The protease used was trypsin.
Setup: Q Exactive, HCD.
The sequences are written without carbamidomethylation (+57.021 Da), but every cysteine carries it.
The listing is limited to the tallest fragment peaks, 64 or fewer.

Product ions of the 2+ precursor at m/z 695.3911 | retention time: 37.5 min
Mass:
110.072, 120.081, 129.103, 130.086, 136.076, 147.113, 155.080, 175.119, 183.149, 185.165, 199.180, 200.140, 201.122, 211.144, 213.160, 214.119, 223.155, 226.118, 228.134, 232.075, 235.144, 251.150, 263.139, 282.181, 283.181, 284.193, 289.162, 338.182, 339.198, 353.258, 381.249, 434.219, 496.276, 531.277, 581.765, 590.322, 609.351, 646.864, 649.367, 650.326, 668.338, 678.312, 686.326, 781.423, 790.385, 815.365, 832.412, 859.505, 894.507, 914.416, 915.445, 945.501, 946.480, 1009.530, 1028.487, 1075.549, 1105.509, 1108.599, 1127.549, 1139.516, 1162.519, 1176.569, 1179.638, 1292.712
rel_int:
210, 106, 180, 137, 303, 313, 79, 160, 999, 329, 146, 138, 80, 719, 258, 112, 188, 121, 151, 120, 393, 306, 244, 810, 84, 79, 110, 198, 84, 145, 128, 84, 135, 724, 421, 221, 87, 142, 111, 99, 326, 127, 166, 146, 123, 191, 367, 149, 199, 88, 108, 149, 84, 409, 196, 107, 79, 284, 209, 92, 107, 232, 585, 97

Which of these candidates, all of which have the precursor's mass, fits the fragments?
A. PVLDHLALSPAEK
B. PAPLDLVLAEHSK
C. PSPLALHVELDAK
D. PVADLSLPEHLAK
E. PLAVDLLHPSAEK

Option E.

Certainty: near certain
Peak labels: 147.11 y1, 531.28 y5, 668.34 y6, 781.42 y7, 894.51 y8, 1009.53 y9, 1108.60 y10, 1179.64 y11, 590.32 y11++, 1292.71 y12, 646.86 y12++, 211.14 b2, 282.18 b3, 381.25 b4, 496.28 b5, 859.51 b8, 129.10 y1-H2O, 130.09 y1-NH3, 650.33 y6-H2O, 183.15 a2, 223.16 int LH-CO, 251.15 int LH, 110.07 imm(H)